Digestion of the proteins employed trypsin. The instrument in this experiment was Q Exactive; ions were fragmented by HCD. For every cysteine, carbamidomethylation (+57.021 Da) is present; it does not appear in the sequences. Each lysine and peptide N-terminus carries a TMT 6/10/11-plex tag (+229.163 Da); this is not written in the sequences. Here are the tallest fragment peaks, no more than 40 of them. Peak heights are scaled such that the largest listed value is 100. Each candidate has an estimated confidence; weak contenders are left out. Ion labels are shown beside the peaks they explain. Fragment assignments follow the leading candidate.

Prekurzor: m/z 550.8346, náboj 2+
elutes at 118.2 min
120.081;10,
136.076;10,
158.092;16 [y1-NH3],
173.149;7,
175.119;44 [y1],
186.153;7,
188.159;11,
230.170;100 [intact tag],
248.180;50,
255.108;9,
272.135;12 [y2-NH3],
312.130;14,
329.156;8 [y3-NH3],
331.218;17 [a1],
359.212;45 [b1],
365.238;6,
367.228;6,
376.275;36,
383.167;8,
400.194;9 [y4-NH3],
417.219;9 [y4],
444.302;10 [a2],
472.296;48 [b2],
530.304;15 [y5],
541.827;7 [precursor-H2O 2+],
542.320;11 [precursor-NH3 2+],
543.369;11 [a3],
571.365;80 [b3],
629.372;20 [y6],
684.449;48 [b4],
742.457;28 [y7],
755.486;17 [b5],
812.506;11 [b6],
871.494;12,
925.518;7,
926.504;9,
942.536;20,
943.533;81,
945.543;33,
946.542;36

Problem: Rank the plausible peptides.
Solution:
1) ELVLAGNR | 0.99

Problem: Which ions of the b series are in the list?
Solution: b1, b2, b3, b4, b5 and b6.

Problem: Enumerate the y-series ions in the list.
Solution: y1, y4, y5, y6 and y7.

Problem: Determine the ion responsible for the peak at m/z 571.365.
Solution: m/z 571.365: b3, the first 3 residues (ELV), charge 1+.

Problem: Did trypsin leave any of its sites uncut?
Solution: Missed cleavages: none.